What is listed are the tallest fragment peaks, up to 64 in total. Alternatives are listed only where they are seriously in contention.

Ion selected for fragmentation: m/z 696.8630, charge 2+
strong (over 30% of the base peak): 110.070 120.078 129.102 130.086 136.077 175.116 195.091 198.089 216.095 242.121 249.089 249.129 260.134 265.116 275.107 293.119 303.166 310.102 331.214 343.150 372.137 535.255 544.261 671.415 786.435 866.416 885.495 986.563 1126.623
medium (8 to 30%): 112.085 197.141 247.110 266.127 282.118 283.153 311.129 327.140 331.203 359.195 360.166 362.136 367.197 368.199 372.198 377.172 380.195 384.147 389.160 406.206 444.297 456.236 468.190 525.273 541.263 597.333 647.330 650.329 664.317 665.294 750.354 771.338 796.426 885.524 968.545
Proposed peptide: TTGM[Oxidation]TVDQVLGVR, 99%
Molecular formula: C57H101N17O21S | Error: +2.6 ppm | Bond coverage: 7 of 12 | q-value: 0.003 | From protein: Centrosomal protein of 290 kDa (Cep290, Q6A078) | Precursor neutral mass: 1391.711 Da
Fragment ions:
ion	m/z
immonium R-NH3	112.085
y1	175.116
y3	331.203
y4	444.297
y6	671.415
y7	786.435
y8	885.524
y9-H2O	968.545
y9	986.563

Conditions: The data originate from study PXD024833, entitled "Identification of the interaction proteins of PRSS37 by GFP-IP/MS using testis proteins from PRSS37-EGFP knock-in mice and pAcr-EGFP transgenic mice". The sample material stems from Mus musculus. Sample conditions: material: testis; genotype: PRSS37-EGFP knock-in heterozygous; extract: anti-GFP immunoprecipitation. Protease: trypsin. Instrument of acquisition: TripleTOF 5600.